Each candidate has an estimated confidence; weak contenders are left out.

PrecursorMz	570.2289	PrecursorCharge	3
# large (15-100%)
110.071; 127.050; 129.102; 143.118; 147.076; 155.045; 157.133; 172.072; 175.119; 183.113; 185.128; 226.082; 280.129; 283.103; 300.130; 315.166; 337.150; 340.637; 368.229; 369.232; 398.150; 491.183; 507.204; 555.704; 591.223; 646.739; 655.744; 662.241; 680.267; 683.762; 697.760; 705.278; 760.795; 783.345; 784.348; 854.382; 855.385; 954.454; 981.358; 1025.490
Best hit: GNQVEAEGEDAGQAPAAG with a calcium ion in place of two protons (+37.947 Da); the site is not settled (confidence 40%); else none of these (confidence 60%)
Precursor neutral mass: 1707.665 Da
Peak assignments: 147.076: y2, 155.045: b2-NH3, 172.072: b2, 283.103: b3-NH3, 300.130: b3, 315.166: y4, 981.358: y11

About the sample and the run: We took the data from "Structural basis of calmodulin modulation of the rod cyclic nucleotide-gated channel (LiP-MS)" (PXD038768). Species of origin: Bos taurus. Rod outer segments in LiP buffer, calmodulin titration, 5 min proteinase K or water, boiled, deoxycholate, TCEP/iodoacetamide, trypsin/Lys-C, C18 cleanup; Easy-nLC 1200 C18 120 min gradient, Orbitrap Exploris 480, 41-window DIA; pooled DDA for library. Experimental condition: material: rod outer segment membranes. The sample was digested using trypsin. The peptide ions were fragmented by HCD; the mass spectrometer was Orbitrap Exploris 480.